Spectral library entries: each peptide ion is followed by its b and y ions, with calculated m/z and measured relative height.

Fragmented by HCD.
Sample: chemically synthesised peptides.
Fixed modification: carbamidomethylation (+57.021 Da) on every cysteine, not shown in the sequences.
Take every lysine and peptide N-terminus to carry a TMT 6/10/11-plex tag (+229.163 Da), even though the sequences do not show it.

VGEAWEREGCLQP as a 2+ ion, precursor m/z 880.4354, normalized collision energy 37
- 116.0706[17] (y1)
- 329.2386[55] (b1)
- 386.2601[12] (b2)
- 515.3027[46] (b3)
- 529.2850[10] (b7^2)
- 586.3398[26] (b4)
- 593.8063[10] (b8^2)
- 622.3171[4] (b9^2)
- 702.3324[58] (b10^2)
- 758.8745[31] (b11^2)
- 772.4191[28] (b5)
- 822.9037[100] (b12^2)
- 859.4091[29] (y7)
- 901.4617[26] (b6)
- 1174.5310[8] (y9)
- 1245.5681[14] (y10)
- 1431.6321[25] (y12)

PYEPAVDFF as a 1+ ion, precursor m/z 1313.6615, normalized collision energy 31
- 490.2863[28] (b2)
- 619.3289[100] (b3)
- 695.3399[5] (y6)
- 716.3817[12] (b4)
- 787.4188[37] (b5)
- 886.4872[19] (b6)
- 1001.5141[56] (b7)
- 1148.5825[12] (b8)

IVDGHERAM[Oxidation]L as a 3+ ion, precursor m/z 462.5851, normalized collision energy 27
- 132.1019[10] (y1)
- 279.1373[3] (y2)
- 343.2543[9] (b1)
- 376.2186[24] (b5^2)
- 386.6922[17] (y6^2)
- 415.2029[87] (y7^2)
- 440.7399[7] (b6^2)
- 442.3227[6] (b2)
- 506.2755[11] (y4)
- 518.7905[9] (b7^2)
- 522.2505[5] (y9^2)
- 554.3090[14] (b8^2)
- 557.3496[100] (b3)
- 614.3711[43] (b4)
- 627.8267[25] (b9^2)
- 635.3181[53] (y5)

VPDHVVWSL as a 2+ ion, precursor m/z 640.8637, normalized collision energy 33
- 110.0706[6] (Imm-H)
- 219.1339[4] (y2)
- 329.2386[9] (b1)
- 339.6923[100] (b4^2)
- 389.2265[100] (b5^2)
- 405.2133[9] (y3)
- 438.7607[62] (b6^2)
- 531.8004[9] (b7^2)
- 541.3184[19] (b3)
- 575.3163[15] (b8^2)
- 678.3773[22] (b4)
- 777.4457[16] (b5)
- 876.5141[15] (b6)

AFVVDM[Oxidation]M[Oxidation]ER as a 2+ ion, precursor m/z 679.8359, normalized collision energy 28
- 175.1190[31] (y1)
- 301.2073[38] (b1)
- 304.1616[5] (y2)
- 448.2757[22] (b2)
- 451.1969[4] (y3)
- 547.3442[28] (b3)
- 598.2324[39] (y4)
- 646.4125[23] (b4)
- 713.2593[4] (y5)
- 761.4395[100] (b5)
- 812.3277[5] (y6)
- 908.4749[5] (b6)
- 911.3961[5] (y7)
- 1055.5103[3] (b7)
- 1058.4645[7] (y8)
- 1184.5529[2] (b8)

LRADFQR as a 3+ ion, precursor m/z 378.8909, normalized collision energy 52
- 175.1190[100] (y1)
- 250.1813[46] (b2^2)
- 285.6999[5] (b3^2)
- 303.1775[19] (y2)
- 343.2133[36] (b4^2)
- 343.2543[41] (b1)
- 450.2459[30] (y3)
- 565.2729[5] (y4)
- 636.3100[5] (y5)
- 685.4194[1] (b4)

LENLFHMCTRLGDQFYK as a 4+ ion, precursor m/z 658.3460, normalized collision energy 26
- 343.2543[7] (b1)
- 376.2757[41] (y1)
- 472.2969[7] (b2)
- 492.2792[36] (b6^2)
- 511.2619[4] (b10^3)
- 539.3391[31] (y2)
- 557.7995[9] (b7^2)
- 586.3398[44] (b3)
- 595.6306[41] (y12^3)
- 606.3060[45] (b13^3)
- 637.8148[3] (b8^2)
- 648.9922[12] (b14^3)
- 678.8773[8] (y9^2)
- 686.4075[12] (y3)
- 698.0150[7] (b15^3)
- 699.4238[67] (b4)
- 758.8926[57] (y10^2)
- 814.4661[29] (y4)
- 824.4128[100] (y11^2)
- 846.4922[72] (b5)
- 892.9423[63] (y12^2)
- 908.9554[11] (b13^2)
- 966.4765[12] (y13^2)
- 972.9847[10] (b14^2)
- 986.5145[4] (y6)
- 1046.5189[4] (b15^2)

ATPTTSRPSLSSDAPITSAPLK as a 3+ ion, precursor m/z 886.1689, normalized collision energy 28
- 293.7099[2] (y3^2)
- 301.2073[7] (b1)
- 376.2757[15] (y1)
- 402.2550[11] (b2)
- 472.7718[6] (b7^2)
- 489.3598[22] (y2)
- 528.3367[4] (y8^2)
- 564.8141[2] (b9^2)
- 586.4125[37] (y3)
- 657.4497[6] (y4)
- 664.8722[2] (b11^2)
- 744.4817[8] (y5)
- 765.9017[100] (b13^2)
- 801.4202[20] (b14^2)
- 845.5294[11] (y6)
- 849.9467[5] (b15^2)
- 906.4886[14] (b16^2)
- 957.0125[7] (b17^2)
- 1000.5285[8] (b18^2)
- 1036.0471[23] (b19^2)
- 1055.6663[9] (y8)
- 1126.7034[29] (y9)
- 1128.1259[12] (y20^2)
- 1128.6211[15] (b9)
- 1141.1155[5] (b21^2)
- 1178.6497[5] (y21^2)
- 1241.7051[3] (b10)